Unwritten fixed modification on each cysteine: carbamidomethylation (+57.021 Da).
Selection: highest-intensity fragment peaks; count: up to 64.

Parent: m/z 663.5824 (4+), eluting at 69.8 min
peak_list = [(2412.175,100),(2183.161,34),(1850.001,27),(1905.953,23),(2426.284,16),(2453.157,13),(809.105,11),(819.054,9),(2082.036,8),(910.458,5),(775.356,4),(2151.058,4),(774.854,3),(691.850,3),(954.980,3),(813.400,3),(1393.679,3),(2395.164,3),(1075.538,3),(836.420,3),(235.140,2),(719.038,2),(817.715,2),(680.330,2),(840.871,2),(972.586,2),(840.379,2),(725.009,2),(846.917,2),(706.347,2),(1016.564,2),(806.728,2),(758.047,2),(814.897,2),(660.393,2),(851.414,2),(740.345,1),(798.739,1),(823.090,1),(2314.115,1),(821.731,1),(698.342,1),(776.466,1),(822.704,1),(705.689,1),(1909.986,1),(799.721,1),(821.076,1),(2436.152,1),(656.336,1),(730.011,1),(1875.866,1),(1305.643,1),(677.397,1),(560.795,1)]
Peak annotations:
775.356	b14²⁺ M+1
774.854	b14²⁺
972.586	y9
840.379	b15²⁺
851.414	y23³⁺
776.466	y7
1875.866	b17
677.397	y6
Putative IDs:
1. VDECPGHFGHIDLAMPVVQVGFVK	60%
2. other	40%

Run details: Sample species: Cuniculiplasma divulgatum. The sample: strain: S5 (JCM 30642T); material: cells; medium: modified DSMZ medium 88. The sample was digested using trypsin.